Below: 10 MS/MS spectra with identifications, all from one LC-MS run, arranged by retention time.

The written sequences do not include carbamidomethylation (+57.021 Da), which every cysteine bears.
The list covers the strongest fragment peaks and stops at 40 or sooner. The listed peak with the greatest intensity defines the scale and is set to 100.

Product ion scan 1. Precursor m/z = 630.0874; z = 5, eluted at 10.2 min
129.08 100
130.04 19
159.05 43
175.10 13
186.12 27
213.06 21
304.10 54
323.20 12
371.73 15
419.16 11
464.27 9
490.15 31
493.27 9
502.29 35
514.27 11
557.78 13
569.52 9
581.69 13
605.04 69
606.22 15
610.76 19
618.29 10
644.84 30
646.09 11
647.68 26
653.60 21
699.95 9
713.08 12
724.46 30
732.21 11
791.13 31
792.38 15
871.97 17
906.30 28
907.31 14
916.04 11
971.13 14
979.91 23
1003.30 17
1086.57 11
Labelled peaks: y1 +R at 175.10; y2 +E at 304.10; y3 +D at 419.16; y4 +A at 490.15; y5 +D at 605.04; y6 +W at 791.13; y7 +D at 906.30; y8 +P at 1003.30; y8(2+) at 502.29; b2 +GK at 186.12; b11(2+) at 464.27; W immonium at 159.05; y5 M+1 at 606.22; y7 M+1 at 907.31
Peptide candidates: {"GKPPAHAGGGPPSQQQHHSASEPDWDADER": "fairly high"}
Precursor error: +0.6 ppm; Share of listed intensity explained: 45%; Observed mass: 3145.401 Da

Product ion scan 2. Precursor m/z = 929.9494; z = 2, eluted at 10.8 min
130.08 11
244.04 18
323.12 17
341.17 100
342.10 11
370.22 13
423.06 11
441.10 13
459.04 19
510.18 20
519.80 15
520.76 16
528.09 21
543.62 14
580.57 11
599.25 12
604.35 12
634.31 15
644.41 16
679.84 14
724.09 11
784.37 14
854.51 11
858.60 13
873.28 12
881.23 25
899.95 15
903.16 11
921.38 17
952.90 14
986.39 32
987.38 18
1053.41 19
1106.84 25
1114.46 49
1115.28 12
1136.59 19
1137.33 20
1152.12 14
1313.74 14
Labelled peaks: y2 +PK at 244.04; y3 +P at 341.17; y12 at 986.39; y14 +GA at 1114.46; b6 at 459.04; b11 at 873.28; b13 +GG at 987.38; y1-NH3 at 130.08; y3-H2O at 323.12; b5-H2O at 370.22; b6-H2O at 441.10; b7-H2O at 528.09; b8-H2O at 599.25; b10-H2O at 784.37; y14 M+1 at 1115.28
Peptide candidates: {"GAASTASAQGAGGSASSGAAPPK": "fairly high"}
Precursor error: +1.4 ppm; Share of listed intensity explained: 49%; Observed mass: 1857.884 Da

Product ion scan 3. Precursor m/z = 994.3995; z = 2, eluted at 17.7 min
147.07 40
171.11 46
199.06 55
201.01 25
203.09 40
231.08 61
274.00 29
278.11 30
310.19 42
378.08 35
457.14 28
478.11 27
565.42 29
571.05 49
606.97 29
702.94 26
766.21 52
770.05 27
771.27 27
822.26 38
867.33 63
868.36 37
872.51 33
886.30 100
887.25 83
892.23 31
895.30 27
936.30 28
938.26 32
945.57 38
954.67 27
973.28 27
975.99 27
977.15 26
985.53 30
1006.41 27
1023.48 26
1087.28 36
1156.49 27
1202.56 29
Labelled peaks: y1 +K at 147.07; y2 +Y at 310.19; y3 +M[+15.9949] at 457.14; y4 +N at 571.05; y7 +PSM at 886.30; y8 +S at 973.28; y9 +N at 1087.28; b2 +TE at 231.08; b3 +M[+15.9949] at 378.08; b5 +TQ at 606.97; b6 +Y at 770.05; y8-H2O(2+) at 478.11; a2 at 203.09; parent-H2O(2+) at 985.53
Peptide candidates: {"TEM[+15.9949]TQYMNSPSMNM[+15.9949]YK": "fairly high", "TEM[+15.9949]TQYMNSPSM[+15.9949]NMYK": "very low"}
Precursor error: +0.6 ppm; Share of listed intensity explained: 38%; Observed mass: 1986.784 Da

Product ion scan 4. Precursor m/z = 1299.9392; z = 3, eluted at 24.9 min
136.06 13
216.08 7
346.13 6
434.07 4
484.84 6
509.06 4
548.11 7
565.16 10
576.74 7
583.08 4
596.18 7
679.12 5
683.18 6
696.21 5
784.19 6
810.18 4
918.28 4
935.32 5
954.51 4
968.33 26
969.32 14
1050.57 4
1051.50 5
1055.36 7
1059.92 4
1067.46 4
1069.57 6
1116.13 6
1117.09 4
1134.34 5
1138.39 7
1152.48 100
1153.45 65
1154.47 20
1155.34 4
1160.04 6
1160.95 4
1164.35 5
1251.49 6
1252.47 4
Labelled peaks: y5 at 509.06; y6 +S at 596.18; y7 +S at 683.18; y8 +T at 784.19; y10 +PS at 968.33; y10(2+) at 484.84; y11 +S at 1055.36; y12 +P at 1152.48; y12(2+) at 576.74; y13 +V at 1251.49; y19(2+) at 954.51; b5 at 565.16; b6 +M at 696.21; b19(2+) at 1059.92; b21(2+) +EA at 1160.04; y2-H2O at 216.08; y12-H2O at 1134.34; b3-H2O at 346.13; b5-NH3 at 548.11; b6-NH3 at 679.12; b11-NH3 at 1164.35; Y immonium at 136.06; y10 M+1 at 969.32; y12 M+1 at 1153.45; y13 M+1 at 1252.47
Peptide candidates: {"LSYSNMTSSPIPQGHQFDQEAITNVPSPSTSSTSSSK": "fairly high"}
Precursor error: -1.4 ppm; Share of listed intensity explained: 80%; Observed mass: 3896.796 Da

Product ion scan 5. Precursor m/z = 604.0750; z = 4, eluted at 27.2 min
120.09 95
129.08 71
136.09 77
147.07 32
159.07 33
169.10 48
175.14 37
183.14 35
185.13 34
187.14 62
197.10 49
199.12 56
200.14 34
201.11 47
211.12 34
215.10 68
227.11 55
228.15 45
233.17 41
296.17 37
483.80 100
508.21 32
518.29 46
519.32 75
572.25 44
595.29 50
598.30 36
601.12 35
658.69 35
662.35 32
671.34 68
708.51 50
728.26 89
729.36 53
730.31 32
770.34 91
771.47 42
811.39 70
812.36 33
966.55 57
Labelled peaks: y1 +R at 175.14; y4 +EIT at 518.29; y6 +PL at 728.26; y10(2+) at 601.12; b13(2+) at 770.34; b15(3+) +FP at 595.29; y11(2+) or y16(3+) at 658.69; F immonium at 120.09; W immonium at 159.07; y6 M+1 at 729.36
Peptide candidates: {"LNVLHWHVVDTHSFPLEITR": "fairly high"}
Precursor error: +0.3 ppm; Share of listed intensity explained: 27%; Observed mass: 2412.271 Da

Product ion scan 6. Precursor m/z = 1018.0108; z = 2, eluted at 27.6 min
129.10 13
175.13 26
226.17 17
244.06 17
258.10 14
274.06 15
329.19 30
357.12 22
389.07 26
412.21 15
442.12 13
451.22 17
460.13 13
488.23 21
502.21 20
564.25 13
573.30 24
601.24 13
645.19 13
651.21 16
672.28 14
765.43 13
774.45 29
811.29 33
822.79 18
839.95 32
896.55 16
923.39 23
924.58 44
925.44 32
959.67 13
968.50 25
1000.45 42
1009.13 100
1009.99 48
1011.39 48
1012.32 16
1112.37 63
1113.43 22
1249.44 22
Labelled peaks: y1 +R at 175.13; y3 +FE at 451.22; y4 +L at 564.25; y5 +S at 651.21; y6 +C at 811.29; y7 +I at 924.58; y8 +S at 1011.39; y9 +T at 1112.37; y10 +H at 1249.44; y13(2+) +LAN at 774.45; y14(2+) +M at 839.95; y15(2+) +L at 896.55; y17(2+) +SG at 968.50; b3 +VSG at 244.06; b4 +L at 357.12; b5 +M at 488.23; b6 +L at 601.24; b7 +A at 672.28; b9 +NH at 923.39; y13-H2O(2+) at 765.43; b3-H2O at 226.17; a4 at 329.19; a5 at 460.13; a6 at 573.30; parent-H2O(2+) at 1009.13; y7 M+1 at 925.44; y8 M+1 at 1012.32; y9 M+1 at 1113.43
Peptide candidates: {"VSGLMLANHTSICSLFER": "high"}
Precursor error: +2.2 ppm; Share of listed intensity explained: 75%; Observed mass: 2034.007 Da

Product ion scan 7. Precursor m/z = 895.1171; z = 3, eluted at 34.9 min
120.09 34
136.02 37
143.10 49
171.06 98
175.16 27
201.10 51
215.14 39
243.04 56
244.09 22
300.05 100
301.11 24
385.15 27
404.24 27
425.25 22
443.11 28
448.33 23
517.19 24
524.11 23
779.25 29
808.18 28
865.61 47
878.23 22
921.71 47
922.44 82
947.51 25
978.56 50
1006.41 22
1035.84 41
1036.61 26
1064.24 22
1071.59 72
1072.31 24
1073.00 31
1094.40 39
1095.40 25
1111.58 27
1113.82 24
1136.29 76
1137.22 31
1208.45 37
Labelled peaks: y1 +R at 175.16; y3 +TK at 404.24; y4 +L at 517.19; y8 at 947.51; y9 +F at 1094.40; y13(2+) at 808.18; y14(2+) +D at 865.61; y15(2+) +L at 922.44; y16(2+) +I at 978.56; y17(2+) +D at 1035.84; y18(2+) +A at 1071.59; y19(2+) +E at 1136.29; b2 +VA at 171.06; b3 +E at 300.05; b5-H2O at 524.11; a2 at 143.10; a4 at 385.15; F immonium at 120.09; Y immonium at 136.02; y9 M+1 at 1095.40
Peptide candidates: {"VAELEADILDDEYLFDESVLTKR": "high"}
Precursor error: +0.7 ppm; Share of listed intensity explained: 61%; Observed mass: 2682.329 Da

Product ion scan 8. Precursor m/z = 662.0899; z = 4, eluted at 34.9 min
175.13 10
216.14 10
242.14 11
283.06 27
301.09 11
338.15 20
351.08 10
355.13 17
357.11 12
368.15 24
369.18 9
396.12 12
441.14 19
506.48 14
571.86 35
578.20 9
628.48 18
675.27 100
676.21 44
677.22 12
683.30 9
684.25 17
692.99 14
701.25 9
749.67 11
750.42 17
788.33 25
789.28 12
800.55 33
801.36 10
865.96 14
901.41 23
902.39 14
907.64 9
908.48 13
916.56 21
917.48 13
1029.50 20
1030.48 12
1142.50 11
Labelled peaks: y1 +R at 175.13; y3 +HE at 441.14; y4 +H at 578.20; y5 +P at 675.27; y5(2+) at 338.15; y6 +L at 788.33; y7 +L at 901.41; y8 +Q at 1029.50; y9 +L at 1142.50; y9(2+) at 571.86; y10(2+) +L at 628.48; y11(2+) +E at 692.99; y13(2+) +TN at 800.55; y14(2+) +M at 865.96; y15(2+) +T at 916.56; b3 +EGN at 301.09; b7 at 701.25; b3-H2O at 283.06; b4-H2O at 396.12; b7-H2O at 683.30; b7-NH3 at 684.25; y5 M+1 at 676.21; y6 M+1 at 789.28; y7 M+1 at 902.39; y8 M+1 at 1030.48
Peptide candidates: {"EGNIESALTMTNELLQLLPHHER": "high"}
Precursor error: +1.0 ppm; Share of listed intensity explained: 74%; Observed mass: 2644.330 Da

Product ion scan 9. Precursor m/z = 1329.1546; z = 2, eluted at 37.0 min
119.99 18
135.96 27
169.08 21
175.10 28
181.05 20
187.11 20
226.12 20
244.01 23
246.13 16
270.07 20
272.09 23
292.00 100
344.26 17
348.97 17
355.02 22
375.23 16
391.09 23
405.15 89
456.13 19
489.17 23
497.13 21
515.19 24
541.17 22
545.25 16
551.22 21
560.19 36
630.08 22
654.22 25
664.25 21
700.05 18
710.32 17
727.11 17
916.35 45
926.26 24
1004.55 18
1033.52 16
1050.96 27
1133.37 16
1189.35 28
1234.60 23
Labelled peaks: y1 +R at 175.10; y3 +SL at 375.23; y4 +N at 489.17; y5 +A at 560.19; y8 +QDI at 916.35; y12(2+) at 710.32; b2 +YQ at 292.00; b3 +L at 405.15; y2-H2O at 270.07; b4-NH3 at 551.22
Peptide candidates: {"YQLYVGNLTWWTTDQDIANSLR": "fairly high"}
Precursor error: +0.9 ppm; Share of listed intensity explained: 39%; Observed mass: 2656.295 Da

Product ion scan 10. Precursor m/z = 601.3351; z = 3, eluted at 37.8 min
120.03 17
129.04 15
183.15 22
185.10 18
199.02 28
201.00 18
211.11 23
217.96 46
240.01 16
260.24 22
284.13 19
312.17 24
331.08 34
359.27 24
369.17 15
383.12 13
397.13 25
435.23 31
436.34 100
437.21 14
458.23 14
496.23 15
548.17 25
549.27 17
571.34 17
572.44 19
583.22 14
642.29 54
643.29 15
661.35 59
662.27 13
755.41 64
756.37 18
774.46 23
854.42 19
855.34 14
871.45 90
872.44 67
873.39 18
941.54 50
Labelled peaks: y2 +LK at 260.24; y3 +V at 359.27; y4 +V at 458.23; y5 +L at 571.34; y6 +A at 642.29; y7 +L at 755.41; y8 +V at 854.42; y9 +S at 941.54; b2 +GC at 217.96; b3 +I at 331.08; y1-H2O at 129.04; y6 M+1 at 643.29; y7 M+1 at 756.37
Peptide candidates: {"GCIVDANMSVLALVVLK": "high"}
Precursor error: -0.4 ppm; Share of listed intensity explained: 34%; Observed mass: 1800.983 Da

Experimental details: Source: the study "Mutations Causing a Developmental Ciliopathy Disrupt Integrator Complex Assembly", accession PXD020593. Species in the dataset: Drosophila melanogaster and Homo sapiens. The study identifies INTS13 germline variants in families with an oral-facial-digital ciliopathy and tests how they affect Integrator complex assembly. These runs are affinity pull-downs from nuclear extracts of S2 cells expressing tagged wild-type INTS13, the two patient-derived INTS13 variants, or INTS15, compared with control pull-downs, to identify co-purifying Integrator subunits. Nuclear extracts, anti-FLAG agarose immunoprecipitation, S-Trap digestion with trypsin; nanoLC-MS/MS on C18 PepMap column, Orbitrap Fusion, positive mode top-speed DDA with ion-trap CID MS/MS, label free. Experimental condition: strain: S2. Protein digestion was performed with trypsin. Spectrometer: Orbitrap Fusion. Fragment tolerance: 0.5 m/z.